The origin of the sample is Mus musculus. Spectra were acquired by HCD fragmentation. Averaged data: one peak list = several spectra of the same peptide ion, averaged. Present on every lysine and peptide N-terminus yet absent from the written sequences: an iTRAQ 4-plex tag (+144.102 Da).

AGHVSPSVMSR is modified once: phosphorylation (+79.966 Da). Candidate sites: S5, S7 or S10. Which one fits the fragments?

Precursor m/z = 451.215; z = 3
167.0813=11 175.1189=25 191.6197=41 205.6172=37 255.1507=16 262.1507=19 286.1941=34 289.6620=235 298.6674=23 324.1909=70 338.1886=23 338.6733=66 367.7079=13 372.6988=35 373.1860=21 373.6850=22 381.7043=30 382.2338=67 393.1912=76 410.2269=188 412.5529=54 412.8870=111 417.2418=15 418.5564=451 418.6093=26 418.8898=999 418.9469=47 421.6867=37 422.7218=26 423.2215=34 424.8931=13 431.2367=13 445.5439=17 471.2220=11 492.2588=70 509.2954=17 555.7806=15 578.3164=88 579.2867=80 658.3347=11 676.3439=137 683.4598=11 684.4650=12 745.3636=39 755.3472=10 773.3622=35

Localization to S5 is in line with y6 2+ at 338.6733, y5 at 579.2867 and y6 at 676.3439; localization to S7 is not. The observation of y3 at 393.1912, y5 at 579.2867 and y6 at 676.3439 is consistent with S5 and inconsistent with S10. The site is S5: AGHVS[Phospho]PSVMSR.

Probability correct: 99%
Peak identities: y1 at 175.12, b3 2+ at 205.62, b4 2+ at 255.15, y2 at 262.15, b5-H3PO4 2+ at 289.66, b6-H3PO4 2+ at 338.19, y6 2+ at 338.67, y7-H3PO4 2+ at 373.19, b7-H3PO4 2+ at 381.70, a3 at 382.23, y3 at 393.19, b3 at 410.23, p-H3PO4 3+ at 418.56, b7-H2O 2+ at 421.69, y8-H3PO4 2+ at 422.72, b8-H3PO4 2+ at 431.24, p-NH3 3+ at 445.54, b8-H2O 2+ at 471.22, y4 at 492.26, b4 at 509.30, b5-H3PO4 at 578.32, y5 at 579.29, y6-H2O at 658.33, y6 at 676.34, y7-H3PO4 at 745.36